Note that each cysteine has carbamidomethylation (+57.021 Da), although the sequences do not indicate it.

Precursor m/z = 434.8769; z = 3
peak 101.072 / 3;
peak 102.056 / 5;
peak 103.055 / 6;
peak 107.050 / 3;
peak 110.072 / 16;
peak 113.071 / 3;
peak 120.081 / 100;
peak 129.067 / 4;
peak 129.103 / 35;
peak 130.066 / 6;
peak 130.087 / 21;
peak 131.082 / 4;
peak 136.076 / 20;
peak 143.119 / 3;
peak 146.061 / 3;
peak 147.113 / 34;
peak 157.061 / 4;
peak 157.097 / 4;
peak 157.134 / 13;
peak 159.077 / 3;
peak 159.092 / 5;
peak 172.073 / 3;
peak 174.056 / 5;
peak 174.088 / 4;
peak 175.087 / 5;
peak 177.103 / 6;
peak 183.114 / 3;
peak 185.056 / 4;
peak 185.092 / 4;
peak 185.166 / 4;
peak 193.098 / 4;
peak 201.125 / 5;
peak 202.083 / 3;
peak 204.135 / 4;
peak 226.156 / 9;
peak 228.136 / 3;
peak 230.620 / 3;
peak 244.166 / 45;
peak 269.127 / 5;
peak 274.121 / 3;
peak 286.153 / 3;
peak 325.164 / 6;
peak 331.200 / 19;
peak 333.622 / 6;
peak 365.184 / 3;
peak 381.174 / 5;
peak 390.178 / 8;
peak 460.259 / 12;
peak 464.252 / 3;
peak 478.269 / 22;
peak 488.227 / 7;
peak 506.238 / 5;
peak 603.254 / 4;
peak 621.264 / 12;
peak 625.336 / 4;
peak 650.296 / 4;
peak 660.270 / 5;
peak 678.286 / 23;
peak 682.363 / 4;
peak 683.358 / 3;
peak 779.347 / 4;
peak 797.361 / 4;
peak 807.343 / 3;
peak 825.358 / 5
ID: ERGYDGFFSPK - 70% / ERGYN[Deamidated]GFFSPK - 20%
Different peptides fit this precursor.
Observed mass: 1301.609 Da
Assignments (top candidate): a1 (102.056) | imm F (120.081) | y1-H2O (129.103) | y1-NH3 (130.087) | imm Y (136.076) | y1 (147.113) | y3-H2O++ (157.097) | internal SP (185.092) | y2-H2O (226.156) | y2 (244.166) | b2-NH3 (269.127) | b2 (286.153) | b3-H2O (325.164) | y3 (331.200) | y4-H2O (460.259) | y4 (478.269) | b4-H2O (488.227) | b4 (506.238) | b5-H2O (603.254) | b5 (621.264) | y5 (625.336) | a6 (650.296) | b6-H2O (660.270) | b6 (678.286) | y6 (682.363) | a7 (797.361) | b7-H2O (807.343) | b7 (825.358)

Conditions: Sample: Homo sapiens. Recorded for this sample: method: Q Exactive, LC-MS/MS. Proteins were digested with trypsin. Dissociation method: HCD.